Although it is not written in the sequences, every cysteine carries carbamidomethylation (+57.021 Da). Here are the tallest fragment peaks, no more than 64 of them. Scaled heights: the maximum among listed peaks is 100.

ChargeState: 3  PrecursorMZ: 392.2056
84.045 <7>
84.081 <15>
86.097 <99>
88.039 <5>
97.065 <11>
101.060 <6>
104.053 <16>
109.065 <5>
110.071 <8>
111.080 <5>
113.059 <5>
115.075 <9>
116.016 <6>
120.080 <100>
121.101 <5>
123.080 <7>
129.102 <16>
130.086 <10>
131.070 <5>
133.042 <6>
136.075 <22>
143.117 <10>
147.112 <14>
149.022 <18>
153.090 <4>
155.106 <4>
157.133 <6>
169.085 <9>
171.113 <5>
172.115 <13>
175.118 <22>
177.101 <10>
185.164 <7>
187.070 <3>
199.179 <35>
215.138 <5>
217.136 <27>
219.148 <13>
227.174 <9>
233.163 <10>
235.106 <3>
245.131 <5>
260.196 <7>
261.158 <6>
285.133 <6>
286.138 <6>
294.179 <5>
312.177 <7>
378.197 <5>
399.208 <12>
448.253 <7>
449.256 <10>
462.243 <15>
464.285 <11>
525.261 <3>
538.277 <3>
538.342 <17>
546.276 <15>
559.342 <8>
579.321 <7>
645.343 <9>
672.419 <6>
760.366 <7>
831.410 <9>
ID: MIVADVFSHR
How sure: very high
Formula: C52H83N15O14S
Mass error: -1.3 ppm
Bond coverage: 8 of 9
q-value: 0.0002
Organism: Mus musculus
Measured neutral mass: 1173.595 Da
Residues the ladder does not order: M1-I2
What each peak is:
y1+: 175.118
y2+: 312.177
y3+: 399.208
y4+: 546.276
y5+: 645.343
y6+: 760.366
y7+: 831.410
b2+: 245.131
a2+: 217.136
internal-VA-CO: 143.117
internal-VA: 171.113
internal-AD: 187.070
internal-FS: 235.106
internal-VAD: 286.138
immonium L/I: 86.097
immonium D: 88.039
immonium M: 104.053
immonium H: 110.071
immonium F: 120.080

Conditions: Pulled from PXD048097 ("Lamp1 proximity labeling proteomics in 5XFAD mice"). Organism of origin: Mus musculus. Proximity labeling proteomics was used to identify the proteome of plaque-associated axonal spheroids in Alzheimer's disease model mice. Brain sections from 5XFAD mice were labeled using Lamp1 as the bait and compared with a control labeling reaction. The protein sample was treated with trypsin for digestion. Instrument: Q Exactive, HCD.